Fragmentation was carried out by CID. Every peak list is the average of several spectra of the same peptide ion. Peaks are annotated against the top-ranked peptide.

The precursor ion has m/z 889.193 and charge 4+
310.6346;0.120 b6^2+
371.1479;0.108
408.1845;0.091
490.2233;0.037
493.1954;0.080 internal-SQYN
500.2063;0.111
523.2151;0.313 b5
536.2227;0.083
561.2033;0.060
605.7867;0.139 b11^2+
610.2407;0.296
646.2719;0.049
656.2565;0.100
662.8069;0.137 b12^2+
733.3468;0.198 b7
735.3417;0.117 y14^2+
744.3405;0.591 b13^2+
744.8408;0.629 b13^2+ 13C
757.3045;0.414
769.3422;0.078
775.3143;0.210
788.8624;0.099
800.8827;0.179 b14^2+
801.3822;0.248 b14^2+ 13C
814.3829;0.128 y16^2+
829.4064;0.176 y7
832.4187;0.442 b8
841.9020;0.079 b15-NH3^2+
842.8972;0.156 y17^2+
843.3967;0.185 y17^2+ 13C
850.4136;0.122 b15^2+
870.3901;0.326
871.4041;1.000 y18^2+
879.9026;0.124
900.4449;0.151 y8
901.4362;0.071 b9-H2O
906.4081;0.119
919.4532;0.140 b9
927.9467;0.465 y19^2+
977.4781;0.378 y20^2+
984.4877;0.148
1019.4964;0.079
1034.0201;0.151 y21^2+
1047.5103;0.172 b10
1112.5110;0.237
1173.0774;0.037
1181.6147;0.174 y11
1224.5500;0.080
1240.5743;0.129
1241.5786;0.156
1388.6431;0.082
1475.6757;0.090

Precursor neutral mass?
3552.743 Da, which is the difference m/z − 1.00728 multiplied by 4.

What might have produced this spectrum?
HAQDAPLVSQYNYIVIGGGTAGC[+57.0215]PLAATLSEHSR
Conf.: confident
Also possible: none